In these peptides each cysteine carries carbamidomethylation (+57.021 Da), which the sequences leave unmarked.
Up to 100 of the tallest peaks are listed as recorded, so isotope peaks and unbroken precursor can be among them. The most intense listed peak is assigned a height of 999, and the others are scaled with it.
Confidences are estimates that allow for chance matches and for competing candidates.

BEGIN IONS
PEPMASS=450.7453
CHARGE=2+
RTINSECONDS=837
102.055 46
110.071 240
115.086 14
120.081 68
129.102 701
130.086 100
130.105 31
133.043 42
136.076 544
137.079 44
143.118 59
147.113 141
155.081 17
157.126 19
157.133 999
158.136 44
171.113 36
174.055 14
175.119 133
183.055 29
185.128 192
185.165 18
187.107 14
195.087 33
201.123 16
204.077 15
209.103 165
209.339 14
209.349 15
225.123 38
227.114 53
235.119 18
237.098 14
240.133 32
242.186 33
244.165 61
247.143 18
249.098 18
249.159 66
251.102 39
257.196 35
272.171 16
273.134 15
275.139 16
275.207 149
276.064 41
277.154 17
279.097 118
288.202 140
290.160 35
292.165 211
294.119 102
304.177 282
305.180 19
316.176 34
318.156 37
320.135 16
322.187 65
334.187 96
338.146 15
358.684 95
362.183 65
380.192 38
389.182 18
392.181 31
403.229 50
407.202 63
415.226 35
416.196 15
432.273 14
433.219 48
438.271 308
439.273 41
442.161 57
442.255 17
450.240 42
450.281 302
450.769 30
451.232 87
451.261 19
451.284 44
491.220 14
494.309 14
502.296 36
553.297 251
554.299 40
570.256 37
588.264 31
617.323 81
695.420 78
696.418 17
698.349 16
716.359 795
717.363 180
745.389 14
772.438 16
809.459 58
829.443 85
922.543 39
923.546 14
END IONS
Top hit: ALYDYKK (firm, 99%)
Modifications: none
Theoretical neutral mass: 899.4753 Da
Precursor mass error: +0.9 ppm
Matched intensity: 60%
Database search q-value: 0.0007
From protein: Phosphatidylinositol 3-kinase regulatory subunit alpha (PIK3R1, P27986)
Protein positions: 10-16
Residues the ladder does not order: none
Fragment ions:
- y1, 147.11
- y2, 275.21
- y3, 438.27
- y4, 553.30
- y4(2+), 277.15
- y5, 716.36
- y5(2+), 358.68
- y6, 829.44
- y6(2+), 415.23
- b2, 185.13
- y1-18, 129.10
- y1-17, 130.09
- y2-18, 257.20
- y5-18, 698.35
- a2, 157.13
- internal YD-28, 251.10
- internal YD, 279.10
- internal YK, 292.17
- internal LYD, 392.18
- internal YDY, 442.16
- internal YDYK, 570.26
- Imm-Y, 136.08
- y1-18+i, 130.11
- Imm-Y+i, 137.08
- a2+i, 158.14
- y3+i, 439.27
- y4+i, 554.30
- y5+i, 717.36

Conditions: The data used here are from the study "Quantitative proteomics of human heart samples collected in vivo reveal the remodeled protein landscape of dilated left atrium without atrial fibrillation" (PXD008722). Biological source: Homo sapiens. Protein digestion was performed with trypsin. For these measurements the instrument was Q Exactive and fragmentation was done by HCD.